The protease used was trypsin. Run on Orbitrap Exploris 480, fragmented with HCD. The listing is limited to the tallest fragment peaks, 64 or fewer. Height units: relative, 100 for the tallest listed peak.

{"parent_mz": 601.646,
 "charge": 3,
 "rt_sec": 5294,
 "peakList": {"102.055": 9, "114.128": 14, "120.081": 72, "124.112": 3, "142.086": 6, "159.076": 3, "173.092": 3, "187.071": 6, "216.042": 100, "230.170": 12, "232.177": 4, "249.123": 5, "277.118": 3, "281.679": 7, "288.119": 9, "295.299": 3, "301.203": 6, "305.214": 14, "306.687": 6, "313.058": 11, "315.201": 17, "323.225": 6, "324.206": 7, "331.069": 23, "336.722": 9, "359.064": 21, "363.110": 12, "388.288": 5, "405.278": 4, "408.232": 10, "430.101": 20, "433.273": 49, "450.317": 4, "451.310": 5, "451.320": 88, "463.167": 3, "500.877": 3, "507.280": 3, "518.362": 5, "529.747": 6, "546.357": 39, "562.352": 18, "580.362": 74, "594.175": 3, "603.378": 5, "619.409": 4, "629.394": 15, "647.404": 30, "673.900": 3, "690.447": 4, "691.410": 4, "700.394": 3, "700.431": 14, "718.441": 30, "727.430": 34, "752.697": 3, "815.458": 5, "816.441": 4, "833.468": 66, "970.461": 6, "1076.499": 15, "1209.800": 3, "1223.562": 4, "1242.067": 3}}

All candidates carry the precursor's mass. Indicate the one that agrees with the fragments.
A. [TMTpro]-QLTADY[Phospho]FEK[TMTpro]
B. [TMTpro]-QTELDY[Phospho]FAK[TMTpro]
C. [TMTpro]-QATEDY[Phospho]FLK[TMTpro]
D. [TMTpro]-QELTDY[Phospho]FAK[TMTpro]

A, namely [TMTpro]-QLTADY[Phospho]FEK[TMTpro]. The b and y ion matches total 11 for A, 2 for B, 2 for C and 2 for D.

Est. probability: 99%
Annotated peaks: {"216.04": "immonium Y(ph)", "451.32": "y1", "580.36": "y2", "120.08": "immonium F", "833.47": "b5", "433.27": "b1", "546.36": "b2", "727.43": "y3", "647.40": "b3", "718.44": "b4", "331.07": "internal-DY[Phospho]-CO", "359.06": "internal-DY[Phospho]", "430.10": "internal-ADY[Phospho]", "562.35": "y2-H2O", "1076.50": "b6", "629.39": "b3-H2O", "700.43": "b4-H2O", "305.21": "cleaved tag", "102.06": "immonium E", "288.12": "internal-TAD", "281.68": "y2-H2O++", "970.46": "y4", "187.07": "internal-AD", "249.12": "internal-FE-CO", "518.36": "a2", "815.46": "b5-H2O", "690.45": "a4", "619.41": "a3", "816.44": "b5-NH3", "405.28": "a1", "1223.56": "b7", "159.08": "internal-AD-CO", "173.09": "internal-TA", "277.12": "internal-FE"}